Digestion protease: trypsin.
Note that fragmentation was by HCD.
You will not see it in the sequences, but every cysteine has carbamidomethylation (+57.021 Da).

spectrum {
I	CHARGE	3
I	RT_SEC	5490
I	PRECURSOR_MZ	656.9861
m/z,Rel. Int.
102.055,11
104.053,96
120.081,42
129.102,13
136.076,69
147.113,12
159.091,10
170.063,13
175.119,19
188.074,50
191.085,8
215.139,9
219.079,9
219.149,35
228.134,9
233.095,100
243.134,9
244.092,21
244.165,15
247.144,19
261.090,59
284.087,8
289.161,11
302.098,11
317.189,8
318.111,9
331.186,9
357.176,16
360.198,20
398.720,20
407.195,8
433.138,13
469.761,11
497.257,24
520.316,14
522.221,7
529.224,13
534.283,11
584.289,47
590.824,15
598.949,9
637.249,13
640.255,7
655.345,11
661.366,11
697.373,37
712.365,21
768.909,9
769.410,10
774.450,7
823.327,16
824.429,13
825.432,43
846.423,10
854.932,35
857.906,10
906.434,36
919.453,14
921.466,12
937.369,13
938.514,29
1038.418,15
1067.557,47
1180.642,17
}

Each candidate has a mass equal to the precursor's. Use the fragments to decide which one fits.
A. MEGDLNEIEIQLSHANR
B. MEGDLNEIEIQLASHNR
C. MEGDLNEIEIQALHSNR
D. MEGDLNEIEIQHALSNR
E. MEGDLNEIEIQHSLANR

A = MEGDLNEIEIQLSHANR. Matches among the b and y ions: 21 for A, 19 for B, 18 for C, 18 for D and 19 for E.

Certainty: confident
Fragment annotation:
102.055,imm. E
104.053,imm. M
175.119,y1
215.139,internal EI-28
228.134,internal LN
233.095,a2
243.134,internal EI
244.092,internal NE
261.090,b2
284.087,internal EGD-18
289.161,y2
302.098,internal EGD
318.111,b3
357.176,internal LNE
360.198,y3
433.138,b4
469.761,y8^2
497.257,y4
534.283,y9^2
584.289,y5
590.824,y10^2
655.345,y11^2
697.373,y6
712.365,y12^2
768.909,y13^2
769.410,y13^2 iso1
825.432,y7
846.423,y15-17^2
854.932,y15^2
919.453,y16^2
938.514,y8
1067.557,y9
1180.642,y10